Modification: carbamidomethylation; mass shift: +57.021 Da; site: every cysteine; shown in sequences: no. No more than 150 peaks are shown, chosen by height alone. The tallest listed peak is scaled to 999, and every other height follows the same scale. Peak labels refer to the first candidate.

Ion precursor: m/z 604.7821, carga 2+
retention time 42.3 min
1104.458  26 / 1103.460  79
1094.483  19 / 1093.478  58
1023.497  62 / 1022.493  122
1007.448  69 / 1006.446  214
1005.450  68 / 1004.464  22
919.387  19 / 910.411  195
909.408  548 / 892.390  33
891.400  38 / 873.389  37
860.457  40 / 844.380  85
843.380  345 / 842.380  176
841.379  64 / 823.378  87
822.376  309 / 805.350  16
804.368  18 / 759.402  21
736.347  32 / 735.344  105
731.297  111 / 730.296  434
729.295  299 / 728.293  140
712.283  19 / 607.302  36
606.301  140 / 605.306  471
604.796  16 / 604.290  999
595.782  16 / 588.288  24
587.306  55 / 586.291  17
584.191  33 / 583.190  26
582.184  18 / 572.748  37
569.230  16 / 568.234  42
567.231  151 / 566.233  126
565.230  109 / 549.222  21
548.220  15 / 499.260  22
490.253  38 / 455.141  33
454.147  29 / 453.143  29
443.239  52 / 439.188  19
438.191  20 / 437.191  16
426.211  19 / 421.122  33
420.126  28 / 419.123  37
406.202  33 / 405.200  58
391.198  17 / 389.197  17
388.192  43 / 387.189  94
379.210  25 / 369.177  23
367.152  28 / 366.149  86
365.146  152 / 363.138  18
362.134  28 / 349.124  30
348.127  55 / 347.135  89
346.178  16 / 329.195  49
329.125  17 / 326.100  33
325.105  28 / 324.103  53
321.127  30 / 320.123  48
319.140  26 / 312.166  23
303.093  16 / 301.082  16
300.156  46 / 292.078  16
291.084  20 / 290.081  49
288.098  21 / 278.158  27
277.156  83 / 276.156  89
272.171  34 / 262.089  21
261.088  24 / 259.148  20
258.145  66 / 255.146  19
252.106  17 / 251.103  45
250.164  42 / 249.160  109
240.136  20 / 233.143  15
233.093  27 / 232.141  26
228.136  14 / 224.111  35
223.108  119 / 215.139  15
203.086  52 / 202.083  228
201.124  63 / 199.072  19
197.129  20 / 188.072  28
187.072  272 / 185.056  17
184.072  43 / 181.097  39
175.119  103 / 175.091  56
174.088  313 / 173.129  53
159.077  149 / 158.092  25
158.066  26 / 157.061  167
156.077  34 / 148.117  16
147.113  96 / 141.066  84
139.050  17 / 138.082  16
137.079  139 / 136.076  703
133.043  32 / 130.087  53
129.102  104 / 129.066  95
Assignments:
* 175.119 = y1
* 272.171 = y2
* 329.195 = y3
* 443.239 = y4
* 735.344 = y6
* 822.376 = y7
* 909.408 = y8
* 1022.493 = y9
* 187.072 = b2
* 300.156 = b3
* 387.189 = b4
* 158.092 = y1-NH3
* 255.146 = y2-NH3
* 312.166 = y3-NH3
* 426.211 = y4-NH3
* 804.368 = y7-H2O
* 805.350 = y7-NH3
* 891.400 = y8-H2O
* 892.390 = y8-NH3
* 369.177 = b4-H2O
* 919.387 = b9-H2O
* 159.077 = a2
* 595.782 = precursor-H2O²⁺
* 136.076 = imm Y
* 137.079 = imm Y+i
* 138.082 = imm Y+2i
* 388.192 = b4+i
* 389.197 = b4+2i
* 736.347 = y6+i
* 823.378 = y7+i
* 910.411 = y8+i
* 1023.497 = y9+i
Best candidate: GELSSEYNGPR, 0.99
Elemental formula: C50H77N15O20
Mass error: +2.2 ppm
Bond coverage: 8 of 10
Observed mass: 1207.550 Da
Probable second peptide in the scan: NSYIYCEEK, charge 2, m/z 603.26; its peaks: y1 147.113, b2 202.083, y2 276.156, b3 365.146, y3 405.200, y4 565.230, y5 728.293, y6 841.379

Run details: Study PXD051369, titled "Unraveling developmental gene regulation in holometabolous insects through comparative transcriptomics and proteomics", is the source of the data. Taxon: Bombyx mori. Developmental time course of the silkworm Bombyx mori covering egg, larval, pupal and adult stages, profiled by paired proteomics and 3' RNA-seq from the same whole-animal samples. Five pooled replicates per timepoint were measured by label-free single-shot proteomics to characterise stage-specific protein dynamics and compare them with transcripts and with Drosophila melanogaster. Sample details: material: whole animal; time: pupa, day 3 post-pupation; stage: pupa. Proteolysis: trypsin. Fragment spectra were generated by HCD and measured on Orbitrap Exploris 480.